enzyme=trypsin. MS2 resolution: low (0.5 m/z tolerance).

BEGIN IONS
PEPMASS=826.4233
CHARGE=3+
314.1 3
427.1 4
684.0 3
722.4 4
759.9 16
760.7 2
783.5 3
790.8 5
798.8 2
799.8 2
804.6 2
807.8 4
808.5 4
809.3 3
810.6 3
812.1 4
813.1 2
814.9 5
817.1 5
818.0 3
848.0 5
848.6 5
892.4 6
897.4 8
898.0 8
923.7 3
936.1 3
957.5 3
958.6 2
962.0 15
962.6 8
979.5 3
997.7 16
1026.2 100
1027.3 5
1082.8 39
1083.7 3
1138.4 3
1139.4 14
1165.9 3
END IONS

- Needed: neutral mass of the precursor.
  It comes to 2476.248 Da, via (m/z − 1.00728) × 3.

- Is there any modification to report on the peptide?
  Modifications to report: none.

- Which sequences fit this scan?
  AEILGAEVDEEGFLVDLKDWTK (very strong)

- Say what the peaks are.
  * 1026.2 = y18^2
* 1082.8 = y19^2
* 759.9 = y20^3
* 997.7 = y17^2
* 962.0 = y16^2
* 1139.4 = y20^2
* 897.4 = y15^2
* 848.0 = y14^2
* 427.1 = b4
* 314.1 = b3
* 783.5 = b8
* 1165.9 = b21^2
* 1138.4 = b11-H2O

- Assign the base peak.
  m/z 1026.2 corresponds to y18^2, i.e. the last 18 residues (GAEVDEEGFLVDLKDWTK), charge 2+.

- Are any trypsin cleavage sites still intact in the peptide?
  Cleavage did not occur after K18; the total is 1.

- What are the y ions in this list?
  y14, y15, y16, y17, y18, y19 and y20.